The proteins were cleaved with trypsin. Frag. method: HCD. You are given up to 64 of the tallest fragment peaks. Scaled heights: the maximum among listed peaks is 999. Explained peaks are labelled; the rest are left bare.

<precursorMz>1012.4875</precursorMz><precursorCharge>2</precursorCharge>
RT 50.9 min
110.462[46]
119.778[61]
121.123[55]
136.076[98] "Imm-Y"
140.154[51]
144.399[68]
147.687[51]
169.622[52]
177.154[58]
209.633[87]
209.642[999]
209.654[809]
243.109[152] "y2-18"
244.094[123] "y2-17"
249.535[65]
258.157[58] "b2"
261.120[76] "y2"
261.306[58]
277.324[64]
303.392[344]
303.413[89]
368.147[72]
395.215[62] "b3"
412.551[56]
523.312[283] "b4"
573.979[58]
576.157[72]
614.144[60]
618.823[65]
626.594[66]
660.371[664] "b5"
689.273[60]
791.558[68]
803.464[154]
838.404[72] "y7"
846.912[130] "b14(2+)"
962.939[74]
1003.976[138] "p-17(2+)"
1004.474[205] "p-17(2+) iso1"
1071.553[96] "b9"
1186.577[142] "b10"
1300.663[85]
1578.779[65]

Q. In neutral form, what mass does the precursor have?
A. 2022.960 Da; that is (m/z − 1.00728) times 2.

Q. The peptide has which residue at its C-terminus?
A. N = asparagine.

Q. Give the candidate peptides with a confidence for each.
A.
1. RTHKHPAQDDLTYEAQN | secure

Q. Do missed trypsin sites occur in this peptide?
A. Yes; the enzyme missed 2, after R1 and K4.

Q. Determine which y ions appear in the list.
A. y2 and y7.